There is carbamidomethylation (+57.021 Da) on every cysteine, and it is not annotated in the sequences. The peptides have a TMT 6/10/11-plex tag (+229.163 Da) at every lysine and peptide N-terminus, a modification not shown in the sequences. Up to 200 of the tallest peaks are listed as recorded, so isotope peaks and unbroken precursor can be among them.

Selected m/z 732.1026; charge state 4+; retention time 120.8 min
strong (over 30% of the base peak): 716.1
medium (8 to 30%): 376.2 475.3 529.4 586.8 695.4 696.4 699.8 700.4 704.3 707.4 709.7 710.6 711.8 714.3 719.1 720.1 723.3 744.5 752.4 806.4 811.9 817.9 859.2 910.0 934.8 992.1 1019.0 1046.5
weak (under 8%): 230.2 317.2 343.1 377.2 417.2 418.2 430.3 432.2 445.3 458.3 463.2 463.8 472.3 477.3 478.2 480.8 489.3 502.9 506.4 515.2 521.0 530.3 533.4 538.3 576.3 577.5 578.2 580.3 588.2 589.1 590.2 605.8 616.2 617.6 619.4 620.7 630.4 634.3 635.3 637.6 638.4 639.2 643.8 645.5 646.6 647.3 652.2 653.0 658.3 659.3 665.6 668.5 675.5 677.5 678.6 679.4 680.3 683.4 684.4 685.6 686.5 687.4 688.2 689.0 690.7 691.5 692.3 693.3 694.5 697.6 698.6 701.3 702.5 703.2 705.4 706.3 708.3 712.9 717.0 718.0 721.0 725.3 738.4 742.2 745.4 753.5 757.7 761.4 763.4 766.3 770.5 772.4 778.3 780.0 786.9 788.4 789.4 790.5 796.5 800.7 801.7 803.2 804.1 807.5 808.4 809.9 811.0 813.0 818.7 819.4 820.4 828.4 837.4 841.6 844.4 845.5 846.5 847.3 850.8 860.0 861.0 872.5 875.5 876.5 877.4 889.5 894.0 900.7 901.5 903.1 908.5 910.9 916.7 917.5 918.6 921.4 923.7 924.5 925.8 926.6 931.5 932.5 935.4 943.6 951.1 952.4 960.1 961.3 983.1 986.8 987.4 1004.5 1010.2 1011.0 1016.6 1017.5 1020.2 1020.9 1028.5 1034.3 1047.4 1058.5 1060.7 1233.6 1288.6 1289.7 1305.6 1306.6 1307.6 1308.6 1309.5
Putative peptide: AMTWSHNDMWM(ox)LTADHGGYVK
ID confidence: fairly high
Could also be: AMTWSHNDM(ox)WMLTADHGGYVK - very low
Same sequence; the site is what is uncertain.
PTMs: oxidation on M11 | Theoretical neutral mass: 2924.3814 Da | Bond coverage: 14 of 20 | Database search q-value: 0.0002 | Protein match: pre-mRNA 3' end processing protein WDR33 (WDR33, Q9C0J8) | Location: 166-186 | Measured neutral mass: 2924.381 Da | Residues the ladder does not order: A1-M2, T3-S5, L12-D15
Assigned peaks for the leading candidate:
y1	376.2
y1 M+1	377.2
b2	432.2
y2	475.3
b3-H2O	515.2
b7++	529.4
b8++	586.8
y3	638.4
y3 M+1	639.2
y4	695.4
y16+++	707.4
y11++	719.1
b17+++	744.5
y5	752.4
y5 M+1	753.5
b5	806.4
b5 M+1	807.5
y12++	811.9
b19+++	817.9
y13++	877.4
y6	889.5
y14++	934.8
y15++	992.1
b15++	1019.0
y10	1289.7

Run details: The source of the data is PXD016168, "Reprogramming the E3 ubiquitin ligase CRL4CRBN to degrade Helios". The sample material stems from Homo sapiens. Sample conditions: run type: fraction series; strain: Jurkat; material: cells; health: T-cell acute lymphoblastic leukemia cell line; time: 4 hours; tmt channels: vehicle (DMSO) x3, ALV1 1 µM, ALV2 1 µM; fraction: 4. The protease used was trypsin. MS instrument: Orbitrap Fusion Lumos | fragmentation: CID. Fragments were measured at unit resolution, so match them within 0.5 m/z.